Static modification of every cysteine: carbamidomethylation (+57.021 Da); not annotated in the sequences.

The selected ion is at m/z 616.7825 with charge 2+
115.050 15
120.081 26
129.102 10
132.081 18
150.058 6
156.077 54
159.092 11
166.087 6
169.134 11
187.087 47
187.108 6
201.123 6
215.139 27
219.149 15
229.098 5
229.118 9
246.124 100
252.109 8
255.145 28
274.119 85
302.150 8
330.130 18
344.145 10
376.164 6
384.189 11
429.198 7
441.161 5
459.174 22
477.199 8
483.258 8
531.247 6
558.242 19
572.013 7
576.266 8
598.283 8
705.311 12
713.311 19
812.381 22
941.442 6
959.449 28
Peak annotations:
156.077  y1+ +H
255.145  y2+ +V
384.189  y3+ +E
483.258  y4+ +V
598.283  y5+ +D
713.311  y6+ +D
812.381  y7+ +V
959.449  y8+ +F
274.119  b2+ +SW
941.442  y8-H2O+
246.124  a2+
201.123  int VE-CO
229.118  int VE
330.130  int VDD
344.145  int DVE
429.198  int VDDV
459.174  int DDVE
477.199  int FVDD
120.081  F immonium
159.092  W immonium
Likeliest peptide: SWFVDDVEVH [almost certain, 99%]
Mods: none
Formula: C57H77N13O18
Specificity: one end was not made by the enzyme

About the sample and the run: The sample was taken from Caenorhabditis elegans. The digest was prepared with chymotrypsin.